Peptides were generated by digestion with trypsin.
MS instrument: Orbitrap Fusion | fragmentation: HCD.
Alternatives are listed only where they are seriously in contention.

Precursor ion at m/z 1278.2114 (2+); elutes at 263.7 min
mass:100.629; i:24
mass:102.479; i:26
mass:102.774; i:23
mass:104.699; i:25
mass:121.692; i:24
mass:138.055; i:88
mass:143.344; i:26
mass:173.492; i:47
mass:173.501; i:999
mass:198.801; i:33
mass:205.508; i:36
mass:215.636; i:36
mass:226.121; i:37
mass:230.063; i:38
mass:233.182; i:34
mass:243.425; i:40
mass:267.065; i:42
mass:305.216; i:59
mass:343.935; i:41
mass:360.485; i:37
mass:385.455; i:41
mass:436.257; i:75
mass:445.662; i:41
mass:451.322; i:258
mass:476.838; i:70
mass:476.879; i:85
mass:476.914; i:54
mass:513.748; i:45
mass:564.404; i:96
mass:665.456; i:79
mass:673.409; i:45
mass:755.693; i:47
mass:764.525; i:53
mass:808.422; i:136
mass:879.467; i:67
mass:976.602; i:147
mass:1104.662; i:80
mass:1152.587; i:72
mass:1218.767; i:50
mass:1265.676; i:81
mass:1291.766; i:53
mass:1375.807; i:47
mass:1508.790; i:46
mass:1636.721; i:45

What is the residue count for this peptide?
It contains 20 residues.

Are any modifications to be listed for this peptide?
Yes, list a TMTpro tag on the N-terminus and a TMTpro tag on K20.

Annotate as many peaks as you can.
| m/z | ion |
|---|---|
| 451.322 | y1 +K(+304.21) |
| 564.404 | y2 +L |
| 665.456 | y3 +T |
| 764.525 | y4 +V |
| 976.602 | y6 +PD |
| 1104.662 | y8 +GA |
| 436.257 | b1 +(+304.21)-M |
| 808.422 | b5 |
| 879.467 | b6 +A |
| 1152.587 | b9 +TTA |
| 1265.676 | b10 +L |
| 1508.790 | b13 +SVG |
| 226.121 | internal GAP |
| 305.216 | cleaved tag |

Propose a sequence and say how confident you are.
{"(+304.21)-MSGIDATTALSVGAPDVTLK(+304.21)": "firm, 99%"}

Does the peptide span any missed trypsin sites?
It has none.